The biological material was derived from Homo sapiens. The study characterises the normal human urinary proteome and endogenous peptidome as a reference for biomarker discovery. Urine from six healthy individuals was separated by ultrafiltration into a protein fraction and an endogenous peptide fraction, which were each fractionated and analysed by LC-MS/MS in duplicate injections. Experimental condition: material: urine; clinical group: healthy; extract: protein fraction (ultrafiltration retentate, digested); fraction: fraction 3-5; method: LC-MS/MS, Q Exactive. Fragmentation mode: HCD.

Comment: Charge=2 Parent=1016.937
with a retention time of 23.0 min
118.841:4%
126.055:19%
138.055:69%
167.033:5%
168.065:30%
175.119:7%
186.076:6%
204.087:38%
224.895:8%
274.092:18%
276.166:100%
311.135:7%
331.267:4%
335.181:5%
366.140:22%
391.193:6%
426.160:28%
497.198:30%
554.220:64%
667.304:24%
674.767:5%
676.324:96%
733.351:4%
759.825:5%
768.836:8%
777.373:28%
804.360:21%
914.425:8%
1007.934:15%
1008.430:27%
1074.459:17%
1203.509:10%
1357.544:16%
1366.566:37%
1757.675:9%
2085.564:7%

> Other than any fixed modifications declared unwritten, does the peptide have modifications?
Yes; cyclisation to pyroglutamate on the N-terminus and carbamidomethylation on C10.

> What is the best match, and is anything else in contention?
(-17.03)-QAQDAGIYEC(+57.02)HTPSTDTR
Match probability: 99%

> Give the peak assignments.
175.12 = y1, 276.17 = y2, 311.14 = b3, 391.19 = y3, 426.16 = b4, 497.20 = b5, 554.22 = b6, 667.30 = b7, 676.32 = y6, 768.84 = y13 2+, 777.37 = y7, 804.36 = y14 2+, 914.43 = y8, 1007.93 = precursor-H2O 2+, 1008.43 = precursor-NH3 2+, 1074.46 = y9, 1203.51 = y10, 1357.54 = b12, 1366.57 = y11